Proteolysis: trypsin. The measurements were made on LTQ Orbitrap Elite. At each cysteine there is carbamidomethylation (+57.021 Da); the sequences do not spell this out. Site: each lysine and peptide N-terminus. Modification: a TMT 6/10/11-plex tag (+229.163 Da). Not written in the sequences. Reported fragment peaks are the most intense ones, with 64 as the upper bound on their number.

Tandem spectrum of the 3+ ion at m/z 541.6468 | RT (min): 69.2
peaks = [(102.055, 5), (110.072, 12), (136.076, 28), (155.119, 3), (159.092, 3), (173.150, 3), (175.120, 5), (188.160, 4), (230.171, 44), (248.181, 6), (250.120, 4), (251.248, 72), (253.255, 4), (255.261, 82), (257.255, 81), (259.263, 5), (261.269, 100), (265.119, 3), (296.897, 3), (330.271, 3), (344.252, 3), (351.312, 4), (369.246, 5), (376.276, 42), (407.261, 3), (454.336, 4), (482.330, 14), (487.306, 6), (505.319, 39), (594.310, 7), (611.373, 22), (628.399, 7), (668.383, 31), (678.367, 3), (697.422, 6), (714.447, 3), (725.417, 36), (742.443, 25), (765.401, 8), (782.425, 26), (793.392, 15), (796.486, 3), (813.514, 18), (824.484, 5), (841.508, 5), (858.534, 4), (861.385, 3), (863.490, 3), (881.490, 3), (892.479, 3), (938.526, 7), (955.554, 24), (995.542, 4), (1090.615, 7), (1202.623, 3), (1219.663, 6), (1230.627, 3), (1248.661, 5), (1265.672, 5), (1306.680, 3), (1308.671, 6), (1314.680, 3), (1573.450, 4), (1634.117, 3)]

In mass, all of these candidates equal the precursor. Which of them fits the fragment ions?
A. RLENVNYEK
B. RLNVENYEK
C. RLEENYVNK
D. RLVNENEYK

Answer A: RLENVNYEK.

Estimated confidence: 99%
Peak identities:
- 230.171: intact tag
- 376.276: y1
- 505.319: y2
- 725.417: b4-NH3
- 668.383: y3
- 136.076: immonium Y
- 782.425: y4
- 742.443: b4
- 955.554: b6
- 611.373: b3-NH3
- 813.514: a5
- 482.330: b2-NH3
- 765.401: y4-NH3
- 938.526: b6-NH3
- 628.399: b3
- 487.306: y2-H2O
- 1219.663: y8-H2O
- 102.055: immonium E
- 824.484: b5-NH3
- 841.508: b5
- 995.542: y6
- 714.447: a4
- 863.490: y5-H2O
- 881.490: y5
- 1230.627: b8-NH3